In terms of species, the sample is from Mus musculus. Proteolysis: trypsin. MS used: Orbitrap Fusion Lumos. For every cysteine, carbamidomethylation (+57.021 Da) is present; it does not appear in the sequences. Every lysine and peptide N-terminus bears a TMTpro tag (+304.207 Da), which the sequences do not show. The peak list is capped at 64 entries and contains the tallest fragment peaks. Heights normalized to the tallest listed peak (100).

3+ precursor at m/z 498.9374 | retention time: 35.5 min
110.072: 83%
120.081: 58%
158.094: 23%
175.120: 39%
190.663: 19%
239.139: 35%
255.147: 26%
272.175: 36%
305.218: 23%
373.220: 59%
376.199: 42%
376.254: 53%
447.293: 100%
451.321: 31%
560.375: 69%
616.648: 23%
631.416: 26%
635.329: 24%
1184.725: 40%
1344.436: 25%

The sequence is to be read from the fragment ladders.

For precursor m/z 498.9374 and charge 3+: neutral mass 1493.790 Da.

y series, reading in from the C-terminus, initial value water plus a proton (19.018):
y1 175.120: +156.102 = R
y2 272.175: +97.055 = P
y3 373.220: +101.045 = T
y5 635.329: +262.109 = a gap consistent with D + F
MH+ - last y ion: 859.47 = an open gap

The b series is read from the N-terminus and starts from a proton (1.007):
b1 376.254: +375.247 = A with the terminal +304.21
b2 447.293: +71.039 = A
b3 560.375: +113.082 = L/I
b4 631.416: +71.041 = A

The complement of y 635.329 lies 229.06 from b 631.416: a gap consistent with D + N

Putting the steps together: AALA[229.06 Da][262.109 Da]TPR. This is not a full sequence. I and L are not distinguished.

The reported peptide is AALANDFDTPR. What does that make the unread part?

The gap of 229.06 is ND, calculated 229.070.
The gap of 262.109 is FD, calculated 262.095.
Its calculated mass is 1493.780 Da, and the precursor gives 1493.790.

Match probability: 99%
Peak annotations: Imm-F at 120.081 | y1-NH3+ at 158.094 | y1+ at 175.120 | y2-NH3+ at 255.147 | y2+ at 272.175 | intact tag at 305.218 | y3+ at 373.220 | b1+ at 376.254 | b2+ at 447.293 | b3+ at 560.375 | b4+ at 631.416 | y5+ at 635.329